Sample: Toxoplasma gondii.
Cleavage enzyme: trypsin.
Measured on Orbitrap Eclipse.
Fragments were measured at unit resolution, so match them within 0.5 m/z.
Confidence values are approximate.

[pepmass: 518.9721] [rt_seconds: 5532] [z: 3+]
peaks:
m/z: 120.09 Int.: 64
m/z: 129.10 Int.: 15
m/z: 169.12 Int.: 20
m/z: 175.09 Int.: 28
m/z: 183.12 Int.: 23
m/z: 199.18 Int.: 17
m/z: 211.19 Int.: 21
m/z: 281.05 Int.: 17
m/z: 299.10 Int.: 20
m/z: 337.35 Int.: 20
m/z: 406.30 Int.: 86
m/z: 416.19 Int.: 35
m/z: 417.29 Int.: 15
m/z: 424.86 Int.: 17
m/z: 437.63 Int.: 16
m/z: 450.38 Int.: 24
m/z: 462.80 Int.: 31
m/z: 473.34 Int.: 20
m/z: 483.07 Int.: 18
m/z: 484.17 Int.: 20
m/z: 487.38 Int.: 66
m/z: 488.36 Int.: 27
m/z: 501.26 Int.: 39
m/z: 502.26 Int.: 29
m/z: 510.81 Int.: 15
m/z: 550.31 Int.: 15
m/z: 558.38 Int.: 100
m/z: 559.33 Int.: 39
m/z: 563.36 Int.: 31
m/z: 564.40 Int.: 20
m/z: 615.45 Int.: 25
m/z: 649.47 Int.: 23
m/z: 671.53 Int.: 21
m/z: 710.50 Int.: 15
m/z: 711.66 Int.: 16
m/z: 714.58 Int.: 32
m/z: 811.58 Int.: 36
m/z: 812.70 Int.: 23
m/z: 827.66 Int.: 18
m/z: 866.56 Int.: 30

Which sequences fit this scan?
{"IPPAALFSSIAALQR": "99%"}

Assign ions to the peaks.
120.09: imm(F)
175.09: y1
183.12: a2
211.19: b2
416.19: y3
450.38: b5
487.38: y4
488.36: y4+i
558.38: y5
559.33: y5+i
563.36: b6
615.45: y12-H2O²⁺
671.53: y6
710.50: b7